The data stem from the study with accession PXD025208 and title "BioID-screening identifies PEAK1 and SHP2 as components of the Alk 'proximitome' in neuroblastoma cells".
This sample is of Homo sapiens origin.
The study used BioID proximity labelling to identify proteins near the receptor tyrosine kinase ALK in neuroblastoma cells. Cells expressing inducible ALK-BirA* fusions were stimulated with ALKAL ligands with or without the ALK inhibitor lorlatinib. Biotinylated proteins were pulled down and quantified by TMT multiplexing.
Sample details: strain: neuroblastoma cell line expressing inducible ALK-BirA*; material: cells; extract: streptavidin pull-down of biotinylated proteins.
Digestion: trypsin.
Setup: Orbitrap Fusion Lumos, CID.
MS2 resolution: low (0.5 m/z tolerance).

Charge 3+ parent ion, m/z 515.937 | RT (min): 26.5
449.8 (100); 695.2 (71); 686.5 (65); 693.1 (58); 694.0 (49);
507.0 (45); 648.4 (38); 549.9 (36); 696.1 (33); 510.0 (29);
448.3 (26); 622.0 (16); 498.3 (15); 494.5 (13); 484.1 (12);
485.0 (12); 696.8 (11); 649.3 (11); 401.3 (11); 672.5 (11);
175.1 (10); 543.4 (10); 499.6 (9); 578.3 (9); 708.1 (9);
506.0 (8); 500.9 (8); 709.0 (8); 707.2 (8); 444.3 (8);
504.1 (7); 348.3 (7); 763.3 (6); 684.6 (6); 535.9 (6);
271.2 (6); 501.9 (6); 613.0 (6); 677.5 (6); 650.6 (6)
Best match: [+304.2071]-RPPGADAEGSER - secure
Mods: a TMTpro tag on the N-terminus
Calculated monoisotopic mass: 1544.7868 Da
Bond coverage: 7 of 11
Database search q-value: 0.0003
Protein match: Triple functional domain protein (TRIO, O75962)
Residues: 2393-2404
Organism: Homo sapiens
Measured neutral mass: 1544.789 Da
Stretches of unproven order: P2-A5, A7-E8
Peak labels:
175.1: y1
448.3: y4
449.8: b6 2+
510.0: prec-H2O 3+
543.4: y11 2+
549.9: b8 2+
578.3: b9 2+
613.0: b10-H2O 2+
622.0: b10 2+
648.4: y6
649.3: y6 isotope
677.5: b11-H2O 2+
686.5: b11 2+
763.3: y7